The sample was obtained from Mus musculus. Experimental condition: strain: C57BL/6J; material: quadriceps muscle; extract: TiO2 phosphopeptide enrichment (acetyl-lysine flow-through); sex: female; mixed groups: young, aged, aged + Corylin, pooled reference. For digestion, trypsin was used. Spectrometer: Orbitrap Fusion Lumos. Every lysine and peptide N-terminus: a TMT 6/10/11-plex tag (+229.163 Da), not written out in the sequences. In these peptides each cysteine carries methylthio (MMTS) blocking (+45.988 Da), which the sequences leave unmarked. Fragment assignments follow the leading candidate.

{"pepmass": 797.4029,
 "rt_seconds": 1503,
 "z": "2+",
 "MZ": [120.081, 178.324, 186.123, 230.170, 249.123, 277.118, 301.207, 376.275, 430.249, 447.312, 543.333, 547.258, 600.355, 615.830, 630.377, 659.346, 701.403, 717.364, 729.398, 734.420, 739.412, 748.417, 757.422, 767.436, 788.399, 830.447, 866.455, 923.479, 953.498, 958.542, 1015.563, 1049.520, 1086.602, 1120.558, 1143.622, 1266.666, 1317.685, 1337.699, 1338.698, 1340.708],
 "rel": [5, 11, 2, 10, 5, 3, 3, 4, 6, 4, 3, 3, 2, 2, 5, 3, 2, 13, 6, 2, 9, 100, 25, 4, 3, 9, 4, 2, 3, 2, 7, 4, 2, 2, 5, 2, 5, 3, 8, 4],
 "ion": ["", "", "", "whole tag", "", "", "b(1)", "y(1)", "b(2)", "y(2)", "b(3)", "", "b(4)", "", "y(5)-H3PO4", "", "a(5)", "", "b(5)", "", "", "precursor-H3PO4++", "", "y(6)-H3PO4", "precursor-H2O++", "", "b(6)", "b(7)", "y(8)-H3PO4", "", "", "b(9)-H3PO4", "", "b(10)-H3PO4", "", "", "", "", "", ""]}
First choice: AELGEHGGS(ph)AK (0.99)
Modified residues: phosphorylation on S9; Calculated mass: 1592.7965 Da; Precursor error: -3.3 ppm; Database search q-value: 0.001; Observed mass: 1592.791 Da; Stretches of unproven order: G8-S9